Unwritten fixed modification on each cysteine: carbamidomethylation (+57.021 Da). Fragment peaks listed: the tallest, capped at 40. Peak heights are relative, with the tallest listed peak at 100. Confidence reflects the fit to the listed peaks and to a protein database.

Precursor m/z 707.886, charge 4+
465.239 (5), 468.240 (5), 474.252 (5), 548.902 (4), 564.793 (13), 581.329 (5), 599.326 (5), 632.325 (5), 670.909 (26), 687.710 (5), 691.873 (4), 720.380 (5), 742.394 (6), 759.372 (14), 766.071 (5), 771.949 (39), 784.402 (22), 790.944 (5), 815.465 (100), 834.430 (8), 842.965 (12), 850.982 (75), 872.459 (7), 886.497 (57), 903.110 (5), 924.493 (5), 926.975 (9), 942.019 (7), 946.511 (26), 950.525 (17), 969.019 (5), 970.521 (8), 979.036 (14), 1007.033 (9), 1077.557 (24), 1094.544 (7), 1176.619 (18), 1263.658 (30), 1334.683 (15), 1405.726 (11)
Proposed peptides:
#1 SPISTICLGQAASMASLLLAAGAKGQRR | 0.90
Modified residues: only the fixed ones
Backbone bonds with an ion: 8 of 27
Order taken from the database: S1-C7, M14-A15, S16-R28
Matched peaks: b5-H2O = 468.240; b6-H2O = 581.329; y13(2+) = 670.909; b7 = 759.372; y15(2+) = 771.949; y16(2+) = 815.465; y17(2+) = 850.982; b8 = 872.459; y18(2+) = 886.497; y19-NH3(2+) = 942.019; y19(2+) = 950.525; y20-NH3(2+) = 970.521; y20(2+) = 979.036; b25-H2O(2+) = 1176.619

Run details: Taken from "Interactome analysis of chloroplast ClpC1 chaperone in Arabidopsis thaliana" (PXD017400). Origin (species): Arabidopsis thaliana. Sample conditions: material: rosette leaf, StrepTactin affinity eluate. The peptides result from digestion with trypsin. The measurements were made on Q Exactive.